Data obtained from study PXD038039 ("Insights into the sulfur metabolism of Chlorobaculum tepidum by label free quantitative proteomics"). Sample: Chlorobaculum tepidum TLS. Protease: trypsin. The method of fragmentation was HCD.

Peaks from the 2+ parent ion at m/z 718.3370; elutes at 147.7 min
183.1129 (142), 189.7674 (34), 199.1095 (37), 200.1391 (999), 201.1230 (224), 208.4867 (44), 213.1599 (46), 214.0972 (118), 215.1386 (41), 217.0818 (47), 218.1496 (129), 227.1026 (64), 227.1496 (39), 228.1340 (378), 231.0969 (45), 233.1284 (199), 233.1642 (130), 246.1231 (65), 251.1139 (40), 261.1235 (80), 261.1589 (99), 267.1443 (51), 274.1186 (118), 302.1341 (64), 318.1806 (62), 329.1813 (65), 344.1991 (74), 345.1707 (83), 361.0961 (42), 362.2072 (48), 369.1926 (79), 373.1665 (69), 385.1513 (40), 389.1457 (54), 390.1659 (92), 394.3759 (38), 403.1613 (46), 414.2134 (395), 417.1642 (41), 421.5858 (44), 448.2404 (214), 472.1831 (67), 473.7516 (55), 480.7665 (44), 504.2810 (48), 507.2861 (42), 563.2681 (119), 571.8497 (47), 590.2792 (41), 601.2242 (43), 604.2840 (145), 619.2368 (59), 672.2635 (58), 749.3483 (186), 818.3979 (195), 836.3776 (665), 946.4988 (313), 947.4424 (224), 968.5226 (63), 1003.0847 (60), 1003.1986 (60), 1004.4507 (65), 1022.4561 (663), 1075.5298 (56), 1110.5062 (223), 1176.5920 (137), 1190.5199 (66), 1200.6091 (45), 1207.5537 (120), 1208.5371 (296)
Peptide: NLWWSWDTEAK [very high]
Elemental formula: C68H90N16O19 | Precursor mass error: +1.8 ppm | Intensity explained: 58% | Bond coverage: 7 of 10 | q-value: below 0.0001 | Protein: Glycogen phosphorylase family protein (CT1596, Q8KC30) | Protein positions: 14-24 | Taxon: Chlorobaculum tepidum
Annotation:
200.1391  a2
201.1230  y2-NH3
217.0818  int. DT
218.1496  y2
228.1340  b2
231.0969  int. TE
246.1231  int. WS-CO
274.1186  int. WS
302.1341  int. TEA
329.1813  y3-H2O
345.1707  int. WW-CO
373.1665  int. WW
385.1513  int. WDT-H2O
389.1457  int. SWD
403.1613  int. WDT
414.2134  b3
417.1642  int. DTEA
448.2404  y4
563.2681  y5
749.3483  y6
836.3776  y7
1004.4507  y8-H2O
1022.4561  y8
1190.5199  y9-H2O
1208.5371  y9